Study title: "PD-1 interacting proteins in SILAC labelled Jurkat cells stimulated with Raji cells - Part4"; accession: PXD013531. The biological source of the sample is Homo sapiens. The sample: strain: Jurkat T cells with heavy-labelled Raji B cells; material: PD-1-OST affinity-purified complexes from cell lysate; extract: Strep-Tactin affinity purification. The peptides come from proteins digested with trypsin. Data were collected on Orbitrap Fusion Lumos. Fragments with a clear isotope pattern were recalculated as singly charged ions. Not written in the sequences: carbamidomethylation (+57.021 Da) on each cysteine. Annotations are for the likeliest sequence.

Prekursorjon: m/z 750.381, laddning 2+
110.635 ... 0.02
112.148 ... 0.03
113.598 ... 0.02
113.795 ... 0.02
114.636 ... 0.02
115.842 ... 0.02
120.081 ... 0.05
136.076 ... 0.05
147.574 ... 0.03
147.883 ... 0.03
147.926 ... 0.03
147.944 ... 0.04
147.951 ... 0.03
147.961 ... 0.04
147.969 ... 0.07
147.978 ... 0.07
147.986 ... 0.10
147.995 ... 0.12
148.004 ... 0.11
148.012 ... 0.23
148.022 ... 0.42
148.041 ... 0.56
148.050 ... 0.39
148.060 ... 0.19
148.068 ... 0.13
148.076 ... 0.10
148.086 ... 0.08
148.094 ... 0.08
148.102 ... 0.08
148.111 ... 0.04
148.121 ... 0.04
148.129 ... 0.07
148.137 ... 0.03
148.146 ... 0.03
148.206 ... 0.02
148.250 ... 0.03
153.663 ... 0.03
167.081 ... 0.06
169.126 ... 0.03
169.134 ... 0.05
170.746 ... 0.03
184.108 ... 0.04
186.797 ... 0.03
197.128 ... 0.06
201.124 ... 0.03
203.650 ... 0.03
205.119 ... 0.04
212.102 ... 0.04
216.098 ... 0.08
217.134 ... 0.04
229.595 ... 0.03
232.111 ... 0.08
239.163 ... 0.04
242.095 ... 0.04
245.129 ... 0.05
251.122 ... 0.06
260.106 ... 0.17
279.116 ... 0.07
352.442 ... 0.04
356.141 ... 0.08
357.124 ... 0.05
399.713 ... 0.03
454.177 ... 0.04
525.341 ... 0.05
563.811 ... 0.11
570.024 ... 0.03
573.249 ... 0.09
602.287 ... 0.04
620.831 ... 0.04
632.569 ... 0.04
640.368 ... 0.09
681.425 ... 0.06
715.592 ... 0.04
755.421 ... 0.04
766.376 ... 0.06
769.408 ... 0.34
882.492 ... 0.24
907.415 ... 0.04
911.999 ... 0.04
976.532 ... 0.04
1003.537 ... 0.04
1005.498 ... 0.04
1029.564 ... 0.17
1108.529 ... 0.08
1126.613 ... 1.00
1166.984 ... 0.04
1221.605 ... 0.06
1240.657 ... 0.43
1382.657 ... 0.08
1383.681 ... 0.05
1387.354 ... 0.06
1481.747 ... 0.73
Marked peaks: 525.341 y4, 640.368 y5 +D, 769.408 y6 +E, 882.492 y7 +I, 1029.564 y8 +F, 1126.613 y9 +P, 563.811 y9^2, 1240.657 y10 +N, 620.831 y10^2, 260.106 b2 +QM, 242.095 b2-H2O, 356.141 b3-H2O, 357.124 b3-NH3, 454.177 b4-NH3, 232.111 a2, 602.287 internal-PFIED, 120.081 Imm-F
Candidate: QMNPFIEDILNR[+10.0083] (confident)
Mods: a heavy SILAC label on R12
Elemental formula: C59[13C]6H104N14[15N]4O20S
Bond coverage: 7 of 11
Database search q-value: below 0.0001
Organism: Homo sapiens
Precursor neutral mass: 1498.747 Da
Residues the ladder does not order: Q1-M2, I9-R12